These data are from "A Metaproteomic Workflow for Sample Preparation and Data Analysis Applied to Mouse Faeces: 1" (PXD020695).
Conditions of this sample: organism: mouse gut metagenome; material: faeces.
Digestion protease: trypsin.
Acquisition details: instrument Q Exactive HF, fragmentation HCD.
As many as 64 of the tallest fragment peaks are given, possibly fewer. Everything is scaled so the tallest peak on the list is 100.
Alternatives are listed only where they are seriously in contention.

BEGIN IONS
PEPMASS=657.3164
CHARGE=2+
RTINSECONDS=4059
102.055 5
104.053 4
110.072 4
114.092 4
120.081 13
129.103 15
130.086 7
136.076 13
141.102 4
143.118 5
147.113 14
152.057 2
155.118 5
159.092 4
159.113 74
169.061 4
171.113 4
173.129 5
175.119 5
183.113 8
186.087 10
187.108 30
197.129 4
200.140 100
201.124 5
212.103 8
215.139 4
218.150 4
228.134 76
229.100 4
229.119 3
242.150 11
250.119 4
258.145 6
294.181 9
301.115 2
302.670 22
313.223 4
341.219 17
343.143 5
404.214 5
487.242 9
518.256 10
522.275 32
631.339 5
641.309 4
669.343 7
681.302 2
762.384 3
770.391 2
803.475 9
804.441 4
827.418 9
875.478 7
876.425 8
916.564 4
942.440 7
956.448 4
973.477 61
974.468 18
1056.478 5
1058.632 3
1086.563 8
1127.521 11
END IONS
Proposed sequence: SVANDGTFPMFK
Confidence in the match: firm
Modified residues: none
Elemental formula: C59H88N14O18S
Backbone bonds with an ion: 9 of 11
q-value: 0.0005
Order not shown by the fragments: S1-V2, P9-M10
Peak labels: [(104.053, "imm(M)"), (120.081, "imm(F)"), (129.103, "y1-H2O"), (130.086, "y1-NH3"), (147.113, "y1"), (159.113, "a2"), (187.108, "b2"), (258.145, "b3"), (294.181, "y2"), (301.115, "internal AND"), (522.275, "y4"), (669.343, "y5"), (770.391, "y6"), (827.418, "y7"), (942.440, "y8"), (1056.478, "y9"), (1127.521, "y10")]